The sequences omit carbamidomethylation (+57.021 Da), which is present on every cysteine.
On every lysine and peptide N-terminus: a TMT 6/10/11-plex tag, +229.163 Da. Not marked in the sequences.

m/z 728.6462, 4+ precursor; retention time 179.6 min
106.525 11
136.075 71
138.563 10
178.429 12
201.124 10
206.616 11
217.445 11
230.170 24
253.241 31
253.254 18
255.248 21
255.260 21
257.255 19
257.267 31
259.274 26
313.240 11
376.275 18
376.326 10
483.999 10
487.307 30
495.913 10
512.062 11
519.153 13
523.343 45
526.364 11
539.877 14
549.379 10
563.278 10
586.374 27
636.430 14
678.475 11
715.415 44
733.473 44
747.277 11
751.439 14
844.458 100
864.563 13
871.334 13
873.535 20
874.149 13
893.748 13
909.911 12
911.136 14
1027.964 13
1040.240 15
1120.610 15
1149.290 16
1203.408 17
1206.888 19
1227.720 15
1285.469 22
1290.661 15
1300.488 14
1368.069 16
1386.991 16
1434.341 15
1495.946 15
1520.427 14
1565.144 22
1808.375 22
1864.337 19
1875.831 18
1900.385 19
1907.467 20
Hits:
#1 SGIVEEYLVEDGQTVTAGTPLFK	0.90
Mods: only the fixed ones
Monoisotopic mass: 2910.5632 Da
Matched intensity: 36%
Backbone bonds with an ion: 9 of 22
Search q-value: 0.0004
Protein match: Dihydrolipoyllysine-residue succinyltransferase component of 2-oxoglutarate dehydrogenase complex, mitochondrial (MGAL_10B054022, A0A8B6D685)
Protein's organism: Mytilus galloprovincialis
Peaks accounted for: 136.08 [imm. Y], 230.17 [whole tag], 376.28 [y1], 487.31 [b3], 523.34 [y2], 586.37 [b4], 636.43 [y3], 715.42 [b5], 733.47 [y4], 844.46 [b6], 873.54 [y6-18], 1120.61 [b8]

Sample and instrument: The sample was obtained from Mytilus galloprovincialis. Sample details: material: oocytes; multiplexed conditions: seawater control, DMSO 1.5 M, ethylene glycol 1.5 M, each cryoprotectant with flash freezing or monitored slow freezing; fraction: 5. Proteolytic enzyme: trypsin. Recorded on LTQ Orbitrap Elite.